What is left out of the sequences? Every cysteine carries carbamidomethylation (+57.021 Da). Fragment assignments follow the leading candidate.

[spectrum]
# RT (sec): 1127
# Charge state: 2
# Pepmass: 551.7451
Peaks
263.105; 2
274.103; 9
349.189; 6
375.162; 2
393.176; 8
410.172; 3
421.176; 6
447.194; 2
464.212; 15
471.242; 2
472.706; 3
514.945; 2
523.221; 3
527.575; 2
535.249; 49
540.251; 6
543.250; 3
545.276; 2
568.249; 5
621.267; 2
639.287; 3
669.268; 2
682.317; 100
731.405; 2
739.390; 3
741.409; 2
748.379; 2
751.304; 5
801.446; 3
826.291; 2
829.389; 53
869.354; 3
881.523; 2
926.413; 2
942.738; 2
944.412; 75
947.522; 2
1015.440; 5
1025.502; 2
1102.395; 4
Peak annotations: {"y3 +SSR": 349.189, "y4 +D": 464.212, "y5 +A": 535.249, "y6 +F": 682.317, "y7 +F": 829.389, "y8 +D": 944.412, "y8 2+": 472.706, "y9 +A": 1015.440, "b3 +SAD": 274.103, "b4 +F": 421.176, "b5 +F": 568.249, "b6 +A": 639.287, "y8-H2O": 926.413, "b6-H2O": 621.267, "a4": 393.176, "a5": 540.251, "int DF": 263.105, "int DFF": 410.172}
Best candidate: SADFFADSSR, high
Calculated monoisotopic mass: 1101.4727 Da
Precursor error: +2.7 ppm
Intensity explained: 87%
Bonds covered: 7 of 9
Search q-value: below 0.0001
Order taken from the database: S8-R10

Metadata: The sample was obtained from Phytophthora nicotianae. Sample details: material: zoospore flagella membrane fraction; time: zoospore stage; medium: V8 liquid medium, then 2% water agar for 7 days, zoospores released in water; extract: membrane-enriched (Mem-PER), SDS-PAGE gel band in-gel tryptic digest. enzyme=trypsin. MS used: timsTOF Pro.